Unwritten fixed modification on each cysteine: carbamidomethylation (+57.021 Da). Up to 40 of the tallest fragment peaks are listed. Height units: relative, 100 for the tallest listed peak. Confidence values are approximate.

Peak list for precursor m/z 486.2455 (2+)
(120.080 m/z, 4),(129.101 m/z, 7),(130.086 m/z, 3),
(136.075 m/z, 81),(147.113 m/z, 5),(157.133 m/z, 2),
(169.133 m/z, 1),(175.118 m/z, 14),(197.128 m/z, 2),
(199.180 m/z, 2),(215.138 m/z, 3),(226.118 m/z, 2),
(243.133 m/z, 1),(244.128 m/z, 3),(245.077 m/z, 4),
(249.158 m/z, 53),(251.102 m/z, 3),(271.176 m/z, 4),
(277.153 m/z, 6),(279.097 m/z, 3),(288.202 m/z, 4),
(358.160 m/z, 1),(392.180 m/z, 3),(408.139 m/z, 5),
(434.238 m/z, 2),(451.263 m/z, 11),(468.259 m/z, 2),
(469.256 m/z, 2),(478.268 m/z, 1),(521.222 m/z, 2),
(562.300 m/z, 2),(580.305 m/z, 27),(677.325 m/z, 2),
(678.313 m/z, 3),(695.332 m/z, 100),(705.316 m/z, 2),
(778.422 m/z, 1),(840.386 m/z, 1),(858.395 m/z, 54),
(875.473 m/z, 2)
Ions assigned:
  136.075 imm(Y)
  175.118 y1
  245.077 DE internal
  249.158 a2
  251.102 YD-CO internal
  271.176 y2-NH3
  277.153 b2
  279.097 YD internal
  288.202 y2
  392.180 b3
  408.139 YDE internal
  434.238 y3-NH3
  451.263 y3
  521.222 b4
  562.300 y4-H2O
  580.305 y4
  677.325 y5-H2O
  695.332 y5
  840.386 y6-H2O
  858.395 y6
Best hit: LYDEYLR 0.99
Modified residues: none
Theoretical neutral mass: 970.4760 Da
Precursor mass error: +0.5 ppm
Matched intensity: 89%
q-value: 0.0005
Protein match: Acetoacetyl-CoA synthetase (sur-5, Q21166)
Observed mass: 970.476 Da
Order taken from the database: none

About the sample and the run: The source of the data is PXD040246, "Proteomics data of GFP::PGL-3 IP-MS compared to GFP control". Sample species: Caenorhabditis elegans. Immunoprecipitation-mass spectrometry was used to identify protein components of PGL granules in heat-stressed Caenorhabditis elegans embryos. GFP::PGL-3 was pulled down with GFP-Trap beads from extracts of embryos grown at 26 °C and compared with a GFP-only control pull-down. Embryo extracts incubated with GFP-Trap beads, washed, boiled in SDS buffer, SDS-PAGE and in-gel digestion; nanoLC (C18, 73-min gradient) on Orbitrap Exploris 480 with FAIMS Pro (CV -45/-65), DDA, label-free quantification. Recorded for this sample: material: embryos; treatment: heat stress (26 °C); extract: GFP-Trap immunoprecipitation. The sample was digested using trypsin. The measurements used Orbitrap Exploris 480 as the mass spectrometer and HCD for fragmentation.